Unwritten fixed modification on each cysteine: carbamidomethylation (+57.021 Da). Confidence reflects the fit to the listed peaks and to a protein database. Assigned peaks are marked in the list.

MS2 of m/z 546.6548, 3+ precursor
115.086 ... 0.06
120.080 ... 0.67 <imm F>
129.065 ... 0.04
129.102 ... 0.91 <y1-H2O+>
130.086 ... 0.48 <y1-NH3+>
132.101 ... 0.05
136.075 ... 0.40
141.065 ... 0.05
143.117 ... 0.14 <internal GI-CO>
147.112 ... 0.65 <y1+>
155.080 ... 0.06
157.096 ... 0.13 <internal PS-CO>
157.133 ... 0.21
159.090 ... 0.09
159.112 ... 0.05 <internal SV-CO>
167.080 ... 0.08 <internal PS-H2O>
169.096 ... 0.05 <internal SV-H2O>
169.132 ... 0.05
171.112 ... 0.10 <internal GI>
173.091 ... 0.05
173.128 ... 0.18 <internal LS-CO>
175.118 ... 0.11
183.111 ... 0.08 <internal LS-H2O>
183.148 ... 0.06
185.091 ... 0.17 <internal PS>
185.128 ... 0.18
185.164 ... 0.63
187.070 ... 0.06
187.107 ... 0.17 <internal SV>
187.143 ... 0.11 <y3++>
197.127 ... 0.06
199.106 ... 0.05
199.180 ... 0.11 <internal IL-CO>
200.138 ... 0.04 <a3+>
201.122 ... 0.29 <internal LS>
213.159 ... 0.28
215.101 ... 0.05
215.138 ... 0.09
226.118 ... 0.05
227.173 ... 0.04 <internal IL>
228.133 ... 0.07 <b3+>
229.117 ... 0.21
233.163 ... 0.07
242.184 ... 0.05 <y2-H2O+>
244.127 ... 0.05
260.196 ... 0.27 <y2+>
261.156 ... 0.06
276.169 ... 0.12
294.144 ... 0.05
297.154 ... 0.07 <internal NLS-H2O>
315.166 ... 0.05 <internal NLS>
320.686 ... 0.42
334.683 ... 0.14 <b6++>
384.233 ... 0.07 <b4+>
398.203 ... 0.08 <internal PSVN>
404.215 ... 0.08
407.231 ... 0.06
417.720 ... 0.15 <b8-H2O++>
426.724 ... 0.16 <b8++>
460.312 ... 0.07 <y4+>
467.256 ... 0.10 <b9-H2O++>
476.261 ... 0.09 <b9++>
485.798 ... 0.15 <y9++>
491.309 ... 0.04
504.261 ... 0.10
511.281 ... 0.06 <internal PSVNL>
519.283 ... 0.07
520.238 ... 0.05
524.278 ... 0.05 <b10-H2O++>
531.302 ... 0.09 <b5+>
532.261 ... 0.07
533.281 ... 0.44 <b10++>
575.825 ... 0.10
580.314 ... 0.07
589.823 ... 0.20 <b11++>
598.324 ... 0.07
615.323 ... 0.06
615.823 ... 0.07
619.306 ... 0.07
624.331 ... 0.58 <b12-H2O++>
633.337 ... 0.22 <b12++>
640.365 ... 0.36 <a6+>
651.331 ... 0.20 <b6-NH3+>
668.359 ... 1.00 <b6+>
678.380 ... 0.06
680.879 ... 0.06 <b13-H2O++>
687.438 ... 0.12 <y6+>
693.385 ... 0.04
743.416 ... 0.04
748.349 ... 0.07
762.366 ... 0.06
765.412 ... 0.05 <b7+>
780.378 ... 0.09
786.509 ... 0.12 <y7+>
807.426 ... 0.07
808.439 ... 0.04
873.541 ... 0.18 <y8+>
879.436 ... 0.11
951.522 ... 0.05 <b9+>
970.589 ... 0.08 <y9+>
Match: GGIRFHPSVNLSILK
Assignment confidence: 99%
Modified residues: none
Mass error: +0.8 ppm
Share of listed intensity explained: 66%
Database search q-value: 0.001
Neutral mass: 1636.943 Da

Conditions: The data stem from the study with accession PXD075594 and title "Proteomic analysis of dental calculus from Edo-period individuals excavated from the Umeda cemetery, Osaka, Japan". Sample conditions: organism: Homo sapiens; material: dental calculus (archaeological). Proteolytic enzyme: trypsin. Fragmentation: HCD; instrument: Q Exactive Plus.